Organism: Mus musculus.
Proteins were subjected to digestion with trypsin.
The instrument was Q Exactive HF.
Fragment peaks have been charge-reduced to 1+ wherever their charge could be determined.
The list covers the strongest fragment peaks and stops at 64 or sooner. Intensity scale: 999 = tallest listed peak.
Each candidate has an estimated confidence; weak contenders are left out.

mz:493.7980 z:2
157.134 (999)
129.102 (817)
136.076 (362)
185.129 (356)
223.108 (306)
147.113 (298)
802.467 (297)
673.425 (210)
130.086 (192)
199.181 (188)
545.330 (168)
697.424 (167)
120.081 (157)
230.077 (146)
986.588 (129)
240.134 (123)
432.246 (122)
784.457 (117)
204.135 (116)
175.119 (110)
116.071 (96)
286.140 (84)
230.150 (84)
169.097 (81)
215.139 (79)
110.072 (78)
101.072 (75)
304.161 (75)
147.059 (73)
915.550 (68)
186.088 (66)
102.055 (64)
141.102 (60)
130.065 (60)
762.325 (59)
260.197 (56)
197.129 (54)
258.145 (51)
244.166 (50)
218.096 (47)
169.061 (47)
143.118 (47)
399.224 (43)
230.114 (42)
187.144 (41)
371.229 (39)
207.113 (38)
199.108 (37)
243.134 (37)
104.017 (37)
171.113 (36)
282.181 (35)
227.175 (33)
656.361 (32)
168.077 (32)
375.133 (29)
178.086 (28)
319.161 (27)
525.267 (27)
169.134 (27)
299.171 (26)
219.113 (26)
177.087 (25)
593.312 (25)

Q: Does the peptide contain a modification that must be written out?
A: Yes. Present: carbamidomethylation on D6.

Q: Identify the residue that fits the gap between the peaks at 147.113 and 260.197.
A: Observed difference: 113.084. Matching residue: leucine or isoleucine (L/I). Residue mass: 113.084.

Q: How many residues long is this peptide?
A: 8 amino acid residues.

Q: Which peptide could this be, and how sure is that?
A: ALEKID(+57.02)LK [fairly high]

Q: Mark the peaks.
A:
102.055	imm(E)
129.102	y1-H2O
130.086	y1-NH3
147.113	y1
157.134	a2
185.129	b2
260.197	y2
371.229	internal LEK
399.224	internal ID(+57.02)L
432.246	y3
545.330	y4
673.425	y5
784.457	y6-H2O
802.467	y6
915.550	y7
986.588	precursor

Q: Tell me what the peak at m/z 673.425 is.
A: Ion y5 is the peak at m/z 673.425: the last 5 residues (KIDLK), charge 1+.